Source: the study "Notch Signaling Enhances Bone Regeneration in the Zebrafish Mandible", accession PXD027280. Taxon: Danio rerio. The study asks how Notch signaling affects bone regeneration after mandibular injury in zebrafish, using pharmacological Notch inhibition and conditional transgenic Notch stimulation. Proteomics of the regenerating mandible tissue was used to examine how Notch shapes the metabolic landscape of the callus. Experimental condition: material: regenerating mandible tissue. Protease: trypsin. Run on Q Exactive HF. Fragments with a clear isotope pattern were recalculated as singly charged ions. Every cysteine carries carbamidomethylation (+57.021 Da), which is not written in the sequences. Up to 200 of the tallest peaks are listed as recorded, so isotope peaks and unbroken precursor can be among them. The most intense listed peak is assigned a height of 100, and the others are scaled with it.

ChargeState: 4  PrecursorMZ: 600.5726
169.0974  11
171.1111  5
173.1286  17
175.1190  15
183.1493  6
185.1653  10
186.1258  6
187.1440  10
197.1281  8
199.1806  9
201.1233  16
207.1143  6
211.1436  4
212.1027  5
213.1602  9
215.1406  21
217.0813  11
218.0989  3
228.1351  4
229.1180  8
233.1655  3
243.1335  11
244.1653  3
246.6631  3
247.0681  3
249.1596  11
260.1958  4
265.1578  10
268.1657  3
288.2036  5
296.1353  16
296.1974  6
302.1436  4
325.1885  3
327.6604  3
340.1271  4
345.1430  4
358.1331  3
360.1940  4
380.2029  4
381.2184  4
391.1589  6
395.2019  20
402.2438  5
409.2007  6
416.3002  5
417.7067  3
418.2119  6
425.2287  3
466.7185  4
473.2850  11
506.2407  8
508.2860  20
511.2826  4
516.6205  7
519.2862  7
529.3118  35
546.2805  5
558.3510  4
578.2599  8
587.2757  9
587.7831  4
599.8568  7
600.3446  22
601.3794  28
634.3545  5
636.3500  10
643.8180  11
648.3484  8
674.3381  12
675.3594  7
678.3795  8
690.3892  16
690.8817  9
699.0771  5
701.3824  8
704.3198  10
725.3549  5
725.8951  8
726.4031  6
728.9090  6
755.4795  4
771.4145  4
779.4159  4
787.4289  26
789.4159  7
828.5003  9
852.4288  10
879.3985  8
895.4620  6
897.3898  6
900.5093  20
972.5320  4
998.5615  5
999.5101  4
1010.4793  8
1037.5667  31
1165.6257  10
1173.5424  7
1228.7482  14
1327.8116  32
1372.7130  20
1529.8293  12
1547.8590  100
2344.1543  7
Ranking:
- SAHVLQTDPATLQHLIQELER (high, 99%)
Molecular formula: C104H171N31O34; Calculated monoisotopic mass: 2398.2605 Da; Precursor mass error: +0.3 ppm; Intensity explained: 37%; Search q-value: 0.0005; From protein: COMM domain-containing 2 (commd2, Q6DH33); Residues: 161-181; Organism: Danio rerio; Measured neutral mass: 2398.261 Da
Assignments: 175.1190 = y1; 296.1353 = b3; 360.1940 = b7-H2O^2; 395.2019 = b4; 417.7067 = b8-H2O^2; 466.7185 = b9-NH3^2; 508.2860 = b5; 511.2826 = int PATLQ; 516.6205 = y13^3; 519.2862 = y8^2; 546.2805 = y4; 636.3500 = b6; 648.3484 = int PATLQH; 674.3381 = y5; 690.3892 = y11^2; 725.8951 = y12^2; 726.4031 = y12^2 isotope; 771.4145 = y20^3; 787.4289 = y6; 852.4288 = b8; 900.5093 = y7; 1037.5667 = y8; 1165.6257 = y9; 1529.8293 = y13-H2O; 1547.8590 = y13